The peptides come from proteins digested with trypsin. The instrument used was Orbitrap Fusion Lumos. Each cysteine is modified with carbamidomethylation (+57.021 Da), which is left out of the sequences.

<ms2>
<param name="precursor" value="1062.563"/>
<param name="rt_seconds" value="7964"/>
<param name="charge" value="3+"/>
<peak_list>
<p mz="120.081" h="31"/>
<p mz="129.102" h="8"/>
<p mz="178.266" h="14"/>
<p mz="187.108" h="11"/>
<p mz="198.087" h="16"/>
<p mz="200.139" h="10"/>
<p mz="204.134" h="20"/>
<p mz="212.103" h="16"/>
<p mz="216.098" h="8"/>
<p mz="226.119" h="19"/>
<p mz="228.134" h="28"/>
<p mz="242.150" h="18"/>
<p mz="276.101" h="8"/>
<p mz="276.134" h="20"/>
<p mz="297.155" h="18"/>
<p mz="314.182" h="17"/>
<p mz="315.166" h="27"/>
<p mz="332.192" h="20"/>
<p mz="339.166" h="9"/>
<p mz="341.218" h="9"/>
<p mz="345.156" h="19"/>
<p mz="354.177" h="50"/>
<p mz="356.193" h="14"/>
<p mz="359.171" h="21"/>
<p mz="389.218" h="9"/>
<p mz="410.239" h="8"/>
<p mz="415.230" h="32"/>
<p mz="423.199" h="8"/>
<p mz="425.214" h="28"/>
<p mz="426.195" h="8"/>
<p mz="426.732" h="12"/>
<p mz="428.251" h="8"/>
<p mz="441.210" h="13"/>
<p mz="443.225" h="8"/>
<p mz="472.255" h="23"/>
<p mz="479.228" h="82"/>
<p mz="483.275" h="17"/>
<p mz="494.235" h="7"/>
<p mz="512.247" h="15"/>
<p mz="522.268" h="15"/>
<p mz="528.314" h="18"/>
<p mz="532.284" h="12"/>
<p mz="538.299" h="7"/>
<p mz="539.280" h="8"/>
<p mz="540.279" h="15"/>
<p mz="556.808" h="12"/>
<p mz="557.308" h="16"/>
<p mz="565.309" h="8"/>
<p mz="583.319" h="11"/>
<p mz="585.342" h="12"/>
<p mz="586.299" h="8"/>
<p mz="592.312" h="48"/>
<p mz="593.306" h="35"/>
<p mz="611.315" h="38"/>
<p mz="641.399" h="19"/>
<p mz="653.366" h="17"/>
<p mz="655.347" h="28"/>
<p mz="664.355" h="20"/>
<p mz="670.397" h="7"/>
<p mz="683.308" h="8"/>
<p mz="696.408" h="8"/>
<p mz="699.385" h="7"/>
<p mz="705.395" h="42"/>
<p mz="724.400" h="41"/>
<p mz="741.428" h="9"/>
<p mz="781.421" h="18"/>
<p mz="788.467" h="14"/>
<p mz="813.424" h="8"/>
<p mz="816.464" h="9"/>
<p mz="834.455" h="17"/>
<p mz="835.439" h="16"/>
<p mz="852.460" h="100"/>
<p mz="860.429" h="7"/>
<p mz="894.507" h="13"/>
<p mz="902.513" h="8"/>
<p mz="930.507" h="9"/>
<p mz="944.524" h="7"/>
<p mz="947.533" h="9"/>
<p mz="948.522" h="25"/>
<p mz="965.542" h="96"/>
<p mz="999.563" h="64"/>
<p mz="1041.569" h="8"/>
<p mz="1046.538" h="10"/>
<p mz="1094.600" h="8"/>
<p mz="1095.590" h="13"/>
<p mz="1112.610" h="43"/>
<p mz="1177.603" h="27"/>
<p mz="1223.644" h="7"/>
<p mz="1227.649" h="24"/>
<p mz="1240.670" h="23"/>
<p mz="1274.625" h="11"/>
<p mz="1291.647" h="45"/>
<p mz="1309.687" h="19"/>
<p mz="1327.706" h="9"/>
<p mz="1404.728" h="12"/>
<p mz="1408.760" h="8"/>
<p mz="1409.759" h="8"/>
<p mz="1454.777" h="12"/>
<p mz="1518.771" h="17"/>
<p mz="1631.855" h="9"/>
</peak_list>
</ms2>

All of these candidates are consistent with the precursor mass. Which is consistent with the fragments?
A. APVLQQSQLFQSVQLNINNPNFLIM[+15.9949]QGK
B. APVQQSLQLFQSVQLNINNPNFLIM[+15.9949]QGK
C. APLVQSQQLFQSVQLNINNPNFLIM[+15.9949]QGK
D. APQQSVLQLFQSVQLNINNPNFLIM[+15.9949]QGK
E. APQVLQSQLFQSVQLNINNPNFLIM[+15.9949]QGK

Option D. How many b and y ions match? 18 for A, 19 for B, 18 for C, 22 for D and 19 for E.

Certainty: near certain, 99%
Assigned peaks:
m/z 852.460: b_8
m/z 965.542: b_9
m/z 479.228: y_4
m/z 999.563: y_9-CH4SO
m/z 354.177: internal PQQ
m/z 592.312: y_5
m/z 1291.647: y_11
m/z 1112.610: b_10
m/z 705.395: y_6
m/z 724.400: b_7
m/z 611.315: b_6
m/z 593.306: b_6-H2O
m/z 415.230: y_4-CH4SO
m/z 120.081: F immonium
m/z 425.214: b_4
m/z 228.134: internal VQ
m/z 315.166: y_3-NH3
m/z 1177.603: y_10
m/z 948.522: b_9-NH3
m/z 1227.649: y_11-CH4SO
m/z 1240.670: b_11
m/z 472.255: internal PNFL
m/z 359.171: internal PNF
m/z 332.192: y_3
m/z 204.134: y_2
m/z 276.134: internal FQ
m/z 641.399: y_6-CH4SO
m/z 226.119: internal PQ
m/z 1309.687: b_12-H2O
m/z 528.314: y_5-CH4SO
m/z 242.150: internal LQ
m/z 297.155: b_3
m/z 653.366: internal PQQSVL
m/z 1518.771: y_13
m/z 314.182: y_3-H2O
m/z 834.455: b_8-H2O
m/z 835.439: b_8-NH3
m/z 212.103: internal NP
m/z 198.087: internal QS-H2O
m/z 540.279: internal PQQSV
m/z 512.247: b_5
m/z 356.193: internal QLN
m/z 788.467: y_7-CH4SO
m/z 441.210: internal PQQS
m/z 1095.590: b_10-NH3
m/z 1404.728: y_12
m/z 585.342: internal PNFLI
m/z 1454.777: y_13-CH4SO
m/z 532.284: y_9++
m/z 426.732: y_7++
m/z 583.319: a_6
m/z 1274.625: y_11-NH3
m/z 187.108: y_2-NH3
m/z 1046.538: y_9-NH3
m/z 200.139: internal VQ-CO
m/z 1631.855: y_14
m/z 389.218: internal QLF
m/z 947.533: b_9-H2O
m/z 1327.706: b_12
m/z 341.218: internal VLQ
m/z 1409.759: b_13-H2O isotope
m/z 1408.760: b_13-H2O
m/z 276.101: internal M[+15.9949]Q
m/z 1094.600: b_10-H2O
m/z 443.225: internal QQSV
m/z 428.251: internal QSVL
m/z 129.102: y_1-H2O
m/z 216.098: internal QS
m/z 902.513: y_8-CH4SO
m/z 696.408: a_7
m/z 1223.644: b_11-NH3
m/z 494.235: b_5-H2O